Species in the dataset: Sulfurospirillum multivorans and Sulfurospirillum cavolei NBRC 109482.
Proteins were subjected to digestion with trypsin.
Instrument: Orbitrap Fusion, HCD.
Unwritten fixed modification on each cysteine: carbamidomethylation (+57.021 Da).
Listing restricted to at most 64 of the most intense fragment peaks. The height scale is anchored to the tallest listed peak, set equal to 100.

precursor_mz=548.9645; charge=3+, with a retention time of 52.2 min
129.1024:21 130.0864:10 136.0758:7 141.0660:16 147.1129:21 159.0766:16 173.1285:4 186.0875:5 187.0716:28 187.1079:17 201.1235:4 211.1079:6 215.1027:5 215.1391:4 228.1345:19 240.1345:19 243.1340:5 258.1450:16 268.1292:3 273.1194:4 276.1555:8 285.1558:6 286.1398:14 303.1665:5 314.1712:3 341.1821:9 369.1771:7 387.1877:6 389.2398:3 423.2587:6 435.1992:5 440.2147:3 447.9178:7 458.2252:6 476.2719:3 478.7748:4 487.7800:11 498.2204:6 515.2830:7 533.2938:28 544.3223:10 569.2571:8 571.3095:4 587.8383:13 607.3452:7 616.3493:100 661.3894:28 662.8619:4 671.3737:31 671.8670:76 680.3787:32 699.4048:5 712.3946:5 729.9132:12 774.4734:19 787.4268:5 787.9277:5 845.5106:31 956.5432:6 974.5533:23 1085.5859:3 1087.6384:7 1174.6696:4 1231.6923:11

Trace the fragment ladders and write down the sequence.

The neutral mass calculated from the precursor m/z 548.9645 and charge 3+ is 1643.872 Da.

With water plus a proton (19.018) as the starting point, the y ladder from the C-terminus reads:
y1 147.1129: +128.0951 = K
y2 276.1555: +129.0426 = E
y3 389.2398: +113.0843 = L/I
y4 476.2719: +87.0321 = S
y5 533.2938: +57.0219 = G
y6 661.3894: +128.0956 = K
y7 774.4734: +113.0840 = L/I
y8 845.5106: +71.0372 = A
y9 974.5533: +129.0427 = E
y10 1087.6384: +113.0851 = L/I
y11 1174.6696: +87.0312 = S
y12 1231.6923: +57.0227 = G
Whole peptide (MH+) minus the last y ion: 413.19 = residues left unassigned

b ladder (N-terminus first), start = proton (1.007):
b ion 187.0716: +186.0643 = possibly W, or A + D, or E + G (order not shown)
b ion 286.1398: +99.0682 = V

From b 286.1398, y 1231.6923 and the neutral mass: 128.05 = Q

These steps get as far as <gap 186.0643>VQGSLEALKGSLEK, leaving the gaps open. Leu and Ile weigh the same, so both are written L.

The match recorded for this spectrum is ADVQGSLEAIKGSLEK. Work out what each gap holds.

186.0643 Da is AD, whose residues add up to 186.064.
The peptide's calculated mass is 1643.873 Da.

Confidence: secure
Marked peaks:
y1-H2O+ 129.1024
y1-NH3+ 130.0864
y1+ 147.1129
a2+ 159.0766
internal SL-CO 173.1285
internal QG 186.0875
b2+ 187.0716
internal DV-CO 187.1079
internal SL 201.1235
internal DV 215.1027
internal LE-CO 215.1391
internal VQ 228.1345
internal LE 243.1340
a3+ 258.1450
b3-H2O+ 268.1292
internal QGS 273.1194
y2+ 276.1555
internal VQG 285.1558
b3+ 286.1398
internal LEA 314.1712
internal GSLE 387.1877
y3+ 389.2398
y8++ 423.2587
y4+ 476.2719
y9-H2O++ 478.7748
y9++ 487.7800
y5-H2O+ 515.2830
y5+ 533.2938
y10++ 544.3223
y11++ 587.8383
y12-H2O++ 607.3452
y12++ 616.3493
y6+ 661.3894
y13-H2O++ 671.3737
y13-NH3++ 671.8670
y13++ 680.3787
y14++ 729.9132
y7+ 774.4734
y15++ 787.4268
y15++ 13C 787.9277
y8+ 845.5106
y9-H2O+ 956.5432
y9+ 974.5533
y10+ 1087.6384
y11+ 1174.6696
y12+ 1231.6923